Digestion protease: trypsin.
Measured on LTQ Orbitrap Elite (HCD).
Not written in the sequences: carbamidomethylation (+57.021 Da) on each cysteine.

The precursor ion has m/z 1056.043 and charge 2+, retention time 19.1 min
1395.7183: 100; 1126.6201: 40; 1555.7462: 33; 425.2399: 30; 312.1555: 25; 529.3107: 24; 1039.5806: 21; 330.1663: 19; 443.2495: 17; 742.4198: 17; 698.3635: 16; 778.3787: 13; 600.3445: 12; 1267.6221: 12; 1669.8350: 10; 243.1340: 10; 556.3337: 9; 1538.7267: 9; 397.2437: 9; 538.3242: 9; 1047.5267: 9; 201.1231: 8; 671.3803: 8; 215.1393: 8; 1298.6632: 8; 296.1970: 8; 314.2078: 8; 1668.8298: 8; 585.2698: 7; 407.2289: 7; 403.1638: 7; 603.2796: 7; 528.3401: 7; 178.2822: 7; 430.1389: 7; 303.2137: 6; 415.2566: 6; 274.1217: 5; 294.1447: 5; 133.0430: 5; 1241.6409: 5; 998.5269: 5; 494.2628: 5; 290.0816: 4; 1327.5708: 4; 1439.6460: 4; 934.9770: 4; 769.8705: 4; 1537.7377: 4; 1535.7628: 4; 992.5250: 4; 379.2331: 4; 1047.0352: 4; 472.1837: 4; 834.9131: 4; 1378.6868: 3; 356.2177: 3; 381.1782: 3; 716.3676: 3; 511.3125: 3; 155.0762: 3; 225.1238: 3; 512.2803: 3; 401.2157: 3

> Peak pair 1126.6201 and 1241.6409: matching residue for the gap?
The two peaks differ by 115.0208; this matches aspartate (D), residue mass 115.0269.

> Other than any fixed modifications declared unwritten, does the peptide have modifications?
No, there is none to report.

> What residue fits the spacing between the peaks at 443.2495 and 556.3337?
Measured gap 113.0842 versus residue mass 113.0841: a match to leucine or isoleucine (L/I).

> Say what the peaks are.
| m/z | ion |
|---|---|
| 303.2137 | y2 |
| 529.3107 | y4 |
| 600.3445 | y5 |
| 671.3803 | y6 |
| 742.4198 | y7 |
| 1039.5806 | y10 |
| 1126.6201 | y11 |
| 1241.6409 | y12 |
| 1298.6632 | y13 |
| 1395.7183 | y14 |
| 698.3635 | y14++ |
| 1555.7462 | y15 |
| 778.3787 | y15++ |
| 1668.8298 | y16 |
| 834.9131 | y16++ |
| 934.9770 | y18++ |
| 243.1340 | b2 |
| 330.1663 | b3 |
| 443.2495 | b4 |
| 556.3337 | b5 |
| 716.3676 | b6 |
| 512.2803 | y4-NH3 |
| 1378.6868 | y14-NH3 |
| 1537.7377 | y15-H2O |
| 1538.7267 | y15-NH3 |
| 769.8705 | y15-NH3++ |
| 225.1238 | b2-H2O |
| 312.1555 | b3-H2O |
| 425.2399 | b4-H2O |
| 538.3242 | b5-H2O |
| 215.1393 | a2 |
| 415.2566 | a4 |
| 528.3401 | a5 |
| 1047.0352 | parent-H2O++ |
| 1047.5267 | parent-NH3++ |
| 201.1231 | int. LS |
| 274.1217 | int. LC |
| 296.1970 | int. LSL-H2O |
| 314.2078 | int. LSL |
| 430.1389 | int. CPGD |
| 133.0430 | immonium C(cam) |
| 1669.8350 | y16 iso1 |

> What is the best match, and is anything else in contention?
ELSLLCPGDSPTVAAAPERK
Estimated probability: 0.99